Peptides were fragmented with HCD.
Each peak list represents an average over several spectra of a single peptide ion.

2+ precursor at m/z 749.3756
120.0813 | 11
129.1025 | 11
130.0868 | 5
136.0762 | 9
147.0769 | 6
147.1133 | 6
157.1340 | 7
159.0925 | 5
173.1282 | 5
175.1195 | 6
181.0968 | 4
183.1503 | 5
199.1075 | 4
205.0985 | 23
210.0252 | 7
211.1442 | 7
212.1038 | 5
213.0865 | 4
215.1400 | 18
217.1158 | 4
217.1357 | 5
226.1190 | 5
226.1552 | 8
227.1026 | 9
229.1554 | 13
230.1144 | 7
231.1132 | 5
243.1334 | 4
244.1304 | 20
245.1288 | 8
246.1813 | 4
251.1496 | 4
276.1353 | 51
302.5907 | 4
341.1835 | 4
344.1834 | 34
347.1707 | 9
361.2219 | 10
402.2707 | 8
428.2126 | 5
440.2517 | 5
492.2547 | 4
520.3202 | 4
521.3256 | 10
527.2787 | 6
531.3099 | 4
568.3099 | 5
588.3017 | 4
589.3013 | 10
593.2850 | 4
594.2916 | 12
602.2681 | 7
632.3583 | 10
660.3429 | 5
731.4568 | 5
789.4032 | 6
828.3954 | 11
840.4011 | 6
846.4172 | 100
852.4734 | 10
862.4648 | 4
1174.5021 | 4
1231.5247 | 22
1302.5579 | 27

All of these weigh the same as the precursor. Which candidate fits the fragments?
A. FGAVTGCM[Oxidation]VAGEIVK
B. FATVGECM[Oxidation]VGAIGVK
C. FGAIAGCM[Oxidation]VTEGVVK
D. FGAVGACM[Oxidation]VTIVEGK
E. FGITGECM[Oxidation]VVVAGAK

Choice C, FGAIAGCM[Oxidation]VTEGVVK.

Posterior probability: 99%
Peak labels: 120.0813 [F immonium], 129.1025 [y(1)-H2O], 130.0868 [y(1)-NH3], 147.1133 [y(1)], 205.0985 [b(2)], 229.1554 [y(2)-NH3], 246.1813 [y(2)], 276.1353 [b(3)], 402.2707 [y(4)], 531.3099 [y(5)], 602.2681 [b(7)-H2O], 632.3583 [y(6)]